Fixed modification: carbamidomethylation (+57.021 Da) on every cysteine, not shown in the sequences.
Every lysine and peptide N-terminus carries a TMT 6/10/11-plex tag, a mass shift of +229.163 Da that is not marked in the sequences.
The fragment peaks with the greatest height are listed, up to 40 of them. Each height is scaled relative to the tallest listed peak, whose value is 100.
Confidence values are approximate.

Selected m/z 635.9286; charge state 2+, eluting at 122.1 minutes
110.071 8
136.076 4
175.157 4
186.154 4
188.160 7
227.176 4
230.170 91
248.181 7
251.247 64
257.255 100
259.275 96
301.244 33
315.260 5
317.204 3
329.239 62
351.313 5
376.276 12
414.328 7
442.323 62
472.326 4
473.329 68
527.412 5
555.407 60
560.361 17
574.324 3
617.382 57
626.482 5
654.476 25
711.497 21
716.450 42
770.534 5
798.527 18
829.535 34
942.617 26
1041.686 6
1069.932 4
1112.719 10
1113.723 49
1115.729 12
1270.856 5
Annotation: y1 376.276, y2 473.329, y3 560.361, y4 617.382, y5 716.450, y6 829.535, y7 942.617, b1 329.239, b2 442.323, b3 555.407, b4 654.476, b5 711.497, b6 798.527, a1 301.244, a2 414.328, a3 527.412, a4 626.482, a6 770.534, precursor 1270.856, internal LL 227.176, intact tag 230.170
Ranked matches:
1) VLLVGSPK (confident, 99%)
Modified residues: only the fixed ones
Chemical formula: C54[13C]8H109N11[15N]2O14
Mass error: +0.0 ppm
Intensity explained: 63%
Backbone bonds with an ion: 7 of 7
From protein: Integrin alpha 6 (MGAL_10B046847, A0A8B6EP64)
Species: Mytilus galloprovincialis

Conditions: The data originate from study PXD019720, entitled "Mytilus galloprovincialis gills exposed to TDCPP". This sample is of Mytilus galloprovincialis origin. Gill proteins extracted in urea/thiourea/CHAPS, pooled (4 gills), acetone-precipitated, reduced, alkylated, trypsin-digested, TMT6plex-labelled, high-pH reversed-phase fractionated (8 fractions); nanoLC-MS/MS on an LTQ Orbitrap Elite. Conditions of this sample: run type: fraction series; material: gills; mixed conditions: control, solvent control (acetone) and TDCPP 10 µg/L at 7 and 28 days; extract: high pH reversed-phase peptide fraction; fraction: fraction 8. Proteolysis: trypsin. Data were collected on LTQ Orbitrap Elite.